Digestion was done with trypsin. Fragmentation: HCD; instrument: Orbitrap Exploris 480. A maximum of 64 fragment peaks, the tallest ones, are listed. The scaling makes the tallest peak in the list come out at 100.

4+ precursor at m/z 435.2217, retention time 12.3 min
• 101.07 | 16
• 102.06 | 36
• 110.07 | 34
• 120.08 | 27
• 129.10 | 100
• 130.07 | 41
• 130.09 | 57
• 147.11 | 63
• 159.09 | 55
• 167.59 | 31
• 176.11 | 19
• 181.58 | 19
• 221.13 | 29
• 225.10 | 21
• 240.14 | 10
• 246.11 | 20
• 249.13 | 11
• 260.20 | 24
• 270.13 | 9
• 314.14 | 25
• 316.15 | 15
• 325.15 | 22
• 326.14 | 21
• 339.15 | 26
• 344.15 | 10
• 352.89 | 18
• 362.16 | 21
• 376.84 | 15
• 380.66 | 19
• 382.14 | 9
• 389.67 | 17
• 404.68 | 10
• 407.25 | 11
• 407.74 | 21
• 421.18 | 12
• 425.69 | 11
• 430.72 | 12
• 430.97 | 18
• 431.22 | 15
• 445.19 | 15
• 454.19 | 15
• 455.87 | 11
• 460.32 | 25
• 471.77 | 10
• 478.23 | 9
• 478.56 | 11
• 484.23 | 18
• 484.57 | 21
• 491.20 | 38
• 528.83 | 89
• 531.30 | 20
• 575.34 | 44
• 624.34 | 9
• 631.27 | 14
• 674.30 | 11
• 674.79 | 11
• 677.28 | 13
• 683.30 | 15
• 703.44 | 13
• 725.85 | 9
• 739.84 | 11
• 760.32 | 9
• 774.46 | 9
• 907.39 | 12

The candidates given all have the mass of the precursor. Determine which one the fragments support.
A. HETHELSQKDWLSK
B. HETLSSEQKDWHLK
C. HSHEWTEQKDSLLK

C. Matching b and y ions: 1 for A, 3 for B and 19 for C.

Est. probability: 0.99
Peak identities: 147.11 y1; 260.20 y2; 460.32 y4; 575.34 y5; 703.44 y6; 531.30 y9^2; 624.34 y10^2; 225.10 b2; 362.16 b3; 181.58 b3^2; 491.20 b4; 246.11 b4^2; 677.28 b5; 339.15 b5^2; 389.67 b6^2; 454.19 b7^2; 683.30 b11^2; 455.87 b11^3; 739.84 b12^2; 129.10 y1-H2O; 130.09 y1-NH3; 407.25 y7-H2O^2; 407.74 y7-NH3^2; 471.77 y8-H2O^2; 344.15 b3-H2O; 760.32 b6-H2O; 380.66 b6-H2O^2; 445.19 b7-H2O^2; 631.27 b10-NH3^2; 674.30 b11-H2O^2; 430.72 p-H2O^4; 430.97 p-NH3^4; 316.15 int DSL; 101.07 immonium Q; 102.06 immonium E; 110.07 immonium H; 159.09 immonium W; 431.22 p-NH3^4 isotope; 674.79 b11-H2O^2 isotope